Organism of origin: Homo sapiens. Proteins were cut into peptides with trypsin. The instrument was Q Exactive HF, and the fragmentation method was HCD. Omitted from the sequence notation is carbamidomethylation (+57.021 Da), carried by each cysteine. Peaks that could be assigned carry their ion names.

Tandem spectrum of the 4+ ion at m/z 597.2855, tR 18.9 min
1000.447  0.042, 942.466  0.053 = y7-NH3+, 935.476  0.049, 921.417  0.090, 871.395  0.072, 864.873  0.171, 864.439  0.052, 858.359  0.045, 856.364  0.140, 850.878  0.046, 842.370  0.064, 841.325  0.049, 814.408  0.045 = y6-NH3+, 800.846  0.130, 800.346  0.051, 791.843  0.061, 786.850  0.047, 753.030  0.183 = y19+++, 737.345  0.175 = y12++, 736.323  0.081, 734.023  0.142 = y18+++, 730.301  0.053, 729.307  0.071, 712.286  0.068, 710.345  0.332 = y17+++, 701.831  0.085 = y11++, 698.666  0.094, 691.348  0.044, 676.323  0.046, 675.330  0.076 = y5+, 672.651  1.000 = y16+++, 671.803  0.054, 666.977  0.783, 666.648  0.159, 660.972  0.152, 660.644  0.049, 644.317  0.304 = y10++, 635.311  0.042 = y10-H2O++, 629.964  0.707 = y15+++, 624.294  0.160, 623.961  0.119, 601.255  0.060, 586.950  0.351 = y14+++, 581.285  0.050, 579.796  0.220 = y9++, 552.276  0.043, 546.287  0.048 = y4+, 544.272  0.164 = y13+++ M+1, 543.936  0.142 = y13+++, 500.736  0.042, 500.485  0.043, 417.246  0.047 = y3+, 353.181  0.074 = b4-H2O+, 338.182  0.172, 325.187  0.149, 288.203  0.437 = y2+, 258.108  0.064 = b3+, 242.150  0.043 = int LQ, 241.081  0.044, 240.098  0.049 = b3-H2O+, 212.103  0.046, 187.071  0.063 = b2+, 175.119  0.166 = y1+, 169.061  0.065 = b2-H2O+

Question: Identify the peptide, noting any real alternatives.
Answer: EGALQEERADEAQQREEELR
Assignment confidence: 0.99

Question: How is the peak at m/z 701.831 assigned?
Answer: Ion: y11++. m/z: 701.831. Corresponds to the last 11 residues (DEAQQREEELR), charge 2+.

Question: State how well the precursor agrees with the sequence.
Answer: A theoretical m/z of 597.2862 puts the error at -1.2 ppm.

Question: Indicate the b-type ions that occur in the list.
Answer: b2 and b3.

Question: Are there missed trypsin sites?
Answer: Cleavage did not occur after R8 and R15; the total is 2.